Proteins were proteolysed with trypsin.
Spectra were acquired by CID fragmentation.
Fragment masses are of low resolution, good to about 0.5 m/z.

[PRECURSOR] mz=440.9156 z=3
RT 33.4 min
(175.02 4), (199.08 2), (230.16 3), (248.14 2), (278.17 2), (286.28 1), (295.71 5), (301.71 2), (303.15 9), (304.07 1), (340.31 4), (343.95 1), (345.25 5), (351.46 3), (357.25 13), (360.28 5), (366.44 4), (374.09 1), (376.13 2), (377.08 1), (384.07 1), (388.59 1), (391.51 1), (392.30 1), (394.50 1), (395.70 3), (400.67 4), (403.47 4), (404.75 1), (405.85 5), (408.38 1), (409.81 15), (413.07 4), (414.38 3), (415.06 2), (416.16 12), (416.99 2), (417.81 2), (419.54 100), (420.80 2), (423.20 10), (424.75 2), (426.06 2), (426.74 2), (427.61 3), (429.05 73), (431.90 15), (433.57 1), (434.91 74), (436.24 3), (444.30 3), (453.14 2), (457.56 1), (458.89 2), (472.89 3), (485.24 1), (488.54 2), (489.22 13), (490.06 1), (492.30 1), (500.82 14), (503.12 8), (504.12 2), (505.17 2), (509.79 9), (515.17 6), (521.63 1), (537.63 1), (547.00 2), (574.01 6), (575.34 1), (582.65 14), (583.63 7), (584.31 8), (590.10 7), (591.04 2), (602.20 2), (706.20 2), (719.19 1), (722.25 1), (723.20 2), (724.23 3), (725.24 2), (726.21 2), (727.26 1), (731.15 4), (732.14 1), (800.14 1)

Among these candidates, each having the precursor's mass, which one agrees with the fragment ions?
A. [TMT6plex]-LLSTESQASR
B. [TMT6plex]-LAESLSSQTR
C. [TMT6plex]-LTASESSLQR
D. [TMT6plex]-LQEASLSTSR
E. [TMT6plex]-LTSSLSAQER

Answer: C ([TMT6plex]-LTASESSLQR). The matched b and y ions number 3 for A, 3 for B, 14 for C, 3 for D and 10 for E.

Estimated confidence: confident
Assigned peaks:
m/z 175.02: y1
m/z 295.71: y5^2
m/z 303.15: y2
m/z 357.25: b5-H2O^2
m/z 360.28: y6^2
m/z 409.81: b6^2
m/z 416.16: y3
m/z 416.99: y3 M+1
m/z 434.91: precursor-H2O^3
m/z 500.82: b8-H2O^2
m/z 503.12: y4
m/z 504.12: y4 M+1
m/z 509.79: b8^2
m/z 515.17: b3
m/z 584.31: b4-H2O
m/z 590.10: y5
m/z 591.04: y5 M+1
m/z 602.20: b4
m/z 731.15: b5
m/z 732.14: b5 M+1